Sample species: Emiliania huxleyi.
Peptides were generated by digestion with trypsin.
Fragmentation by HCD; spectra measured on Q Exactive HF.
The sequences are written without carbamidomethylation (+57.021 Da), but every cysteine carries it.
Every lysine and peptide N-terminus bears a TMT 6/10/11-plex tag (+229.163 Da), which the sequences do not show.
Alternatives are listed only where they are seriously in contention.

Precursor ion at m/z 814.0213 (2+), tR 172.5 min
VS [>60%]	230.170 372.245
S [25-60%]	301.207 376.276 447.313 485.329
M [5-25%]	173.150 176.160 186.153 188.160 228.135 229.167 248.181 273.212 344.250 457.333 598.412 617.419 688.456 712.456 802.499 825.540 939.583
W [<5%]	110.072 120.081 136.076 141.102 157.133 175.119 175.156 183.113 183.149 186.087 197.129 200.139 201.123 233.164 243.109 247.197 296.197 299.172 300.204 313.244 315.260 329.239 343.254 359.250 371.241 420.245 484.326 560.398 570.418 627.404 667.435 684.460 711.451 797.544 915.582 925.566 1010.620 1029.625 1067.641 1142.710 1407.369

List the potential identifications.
{"AALLNINAGIAK": "99%"}

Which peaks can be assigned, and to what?
186.087 NA internal, 200.139 LN-CO internal, 228.135 LN internal, 230.170 whole tag, 243.109 NAG internal, 273.212 a1, 299.172 INA internal, 301.207 b1, 344.250 a2, 359.250 y1-NH3, 372.245 b2, 376.276 y1, 447.313 y2, 457.333 a3, 485.329 b3, 560.398 y3, 570.418 a4, 598.412 b4, 617.419 y4, 684.460 a5, 688.456 y5, 712.456 b5, 797.544 a6, 802.499 y6, 825.540 b6, 915.582 y7, 939.583 b7, 1010.620 b8, 1029.625 y8, 1067.641 b9, 1142.710 y9